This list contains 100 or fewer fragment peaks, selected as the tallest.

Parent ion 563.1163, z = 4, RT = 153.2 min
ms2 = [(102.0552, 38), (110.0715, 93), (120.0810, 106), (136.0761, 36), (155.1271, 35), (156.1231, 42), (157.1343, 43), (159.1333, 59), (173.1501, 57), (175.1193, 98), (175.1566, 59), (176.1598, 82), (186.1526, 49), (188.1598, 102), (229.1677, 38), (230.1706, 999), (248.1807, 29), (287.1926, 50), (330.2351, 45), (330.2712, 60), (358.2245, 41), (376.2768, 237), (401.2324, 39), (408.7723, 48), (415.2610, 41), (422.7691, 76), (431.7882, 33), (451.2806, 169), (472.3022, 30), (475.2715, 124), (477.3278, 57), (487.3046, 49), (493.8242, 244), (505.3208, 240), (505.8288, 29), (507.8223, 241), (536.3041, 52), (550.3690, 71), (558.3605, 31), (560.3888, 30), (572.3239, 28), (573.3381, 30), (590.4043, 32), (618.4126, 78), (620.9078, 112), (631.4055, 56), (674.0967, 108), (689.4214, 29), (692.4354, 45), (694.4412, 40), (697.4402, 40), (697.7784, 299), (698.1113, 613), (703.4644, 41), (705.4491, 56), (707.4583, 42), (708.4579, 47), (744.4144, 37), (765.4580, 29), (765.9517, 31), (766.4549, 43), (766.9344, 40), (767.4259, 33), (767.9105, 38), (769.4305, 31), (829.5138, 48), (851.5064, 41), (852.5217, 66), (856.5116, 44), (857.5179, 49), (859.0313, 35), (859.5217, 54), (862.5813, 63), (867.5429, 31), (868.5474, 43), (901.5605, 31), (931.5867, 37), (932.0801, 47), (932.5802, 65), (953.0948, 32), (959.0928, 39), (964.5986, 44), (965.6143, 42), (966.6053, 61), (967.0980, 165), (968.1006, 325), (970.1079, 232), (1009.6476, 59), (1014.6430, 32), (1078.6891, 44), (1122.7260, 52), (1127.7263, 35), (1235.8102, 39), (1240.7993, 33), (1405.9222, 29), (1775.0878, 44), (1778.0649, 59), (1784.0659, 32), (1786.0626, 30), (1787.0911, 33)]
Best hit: (+229.16)-GAK(+229.16)EGIILFK(+229.16)EK(+229.16)
Match confidence: 0.99
Not ruled out: none close
Modified residues: a TMT 6/10/11-plex tag on the N-terminus, a TMT 6/10/11-plex tag on K3, a TMT 6/10/11-plex tag on K10 and a TMT 6/10/11-plex tag on K12
Theoretical neutral mass: 2248.4330 Da
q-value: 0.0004
Source protein: Lupus La protein homolog (Ssb, P32067)
Observed mass: 2248.436 Da
Marked peaks: imm(E) at 102.0552, imm(F) at 120.0810, tag ion at 230.1706, b1 at 287.1926, a2 at 330.2351, b2 at 358.2245, y1 at 376.2768, b4²⁺ at 422.7691, y3²⁺ at 431.7882, b5²⁺ at 451.2806, y2-H2O at 487.3046, y2 at 505.3208, b6²⁺ at 507.8223, y6²⁺ at 618.4126, b8²⁺ at 620.9078, y10³⁺ at 631.4055, b9²⁺ at 694.4412, y8²⁺ at 703.4644, y3 at 862.5813, b5 at 901.5605, y4 at 1009.6476, b6 at 1014.6430, y5 at 1122.7260, b7 at 1127.7263, y6 at 1235.8102, b8 at 1240.7993, y8 at 1405.9222

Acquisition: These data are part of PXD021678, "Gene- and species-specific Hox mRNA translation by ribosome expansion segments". The sample was sourced from Mus musculus. The sample: strain: C3H/10T1/2; material: cell lysate; extract: 4xS1m aptamer RNA pulldown, RNase A eluate. Protease: trypsin. These are HCD spectra acquired on LTQ Orbitrap Elite.